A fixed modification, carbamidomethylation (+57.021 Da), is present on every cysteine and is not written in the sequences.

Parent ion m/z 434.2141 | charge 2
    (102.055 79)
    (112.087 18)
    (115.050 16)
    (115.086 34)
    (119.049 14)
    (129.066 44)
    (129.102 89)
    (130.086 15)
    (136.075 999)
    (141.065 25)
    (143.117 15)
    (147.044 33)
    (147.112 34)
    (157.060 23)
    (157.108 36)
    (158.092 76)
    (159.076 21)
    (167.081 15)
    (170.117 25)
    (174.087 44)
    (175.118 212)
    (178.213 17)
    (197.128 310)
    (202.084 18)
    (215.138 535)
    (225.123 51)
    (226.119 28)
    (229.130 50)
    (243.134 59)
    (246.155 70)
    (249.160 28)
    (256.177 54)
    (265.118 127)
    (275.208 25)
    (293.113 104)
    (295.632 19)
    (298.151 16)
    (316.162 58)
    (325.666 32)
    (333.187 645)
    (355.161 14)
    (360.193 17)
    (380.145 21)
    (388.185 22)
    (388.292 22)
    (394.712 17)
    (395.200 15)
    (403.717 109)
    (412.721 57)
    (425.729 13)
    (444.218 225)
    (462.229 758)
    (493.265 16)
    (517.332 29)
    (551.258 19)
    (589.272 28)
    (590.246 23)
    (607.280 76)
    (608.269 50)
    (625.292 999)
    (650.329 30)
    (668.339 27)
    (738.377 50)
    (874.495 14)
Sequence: ELYESAR
Match probability: 0.99
Theoretical neutral mass: 866.4134 Da
Intensity explained: 79%
Bond coverage: 6 of 6
Measured neutral mass: 866.414 Da
Residues whose order the peaks leave open: none
Identified fragments:
102.055 a1
112.087 immonium R-NH3
136.075 immonium Y
141.065 int. SA-H2O
157.108 y1-H2O
158.092 y1-NH3
159.076 int. SA
175.118 y1
215.138 a2
225.123 b2-H2O
229.130 y2-NH3
243.134 b2
246.155 y2
265.118 int. YE-CO
293.113 int. YE
316.162 y3-NH3
333.187 y3
380.145 int. YES
388.185 b3-H2O
444.218 y4-H2O
462.229 y4
607.280 y5-H2O
608.269 y5-NH3
625.292 y5
738.377 y6

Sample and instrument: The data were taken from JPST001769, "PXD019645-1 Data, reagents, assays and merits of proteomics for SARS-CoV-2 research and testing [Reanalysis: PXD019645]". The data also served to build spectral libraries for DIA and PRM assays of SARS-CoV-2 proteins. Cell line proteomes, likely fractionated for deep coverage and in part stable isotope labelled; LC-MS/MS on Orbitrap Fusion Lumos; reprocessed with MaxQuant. Protein digestion was performed with trypsin. What were the spectra measured on? Orbitrap Fusion Lumos.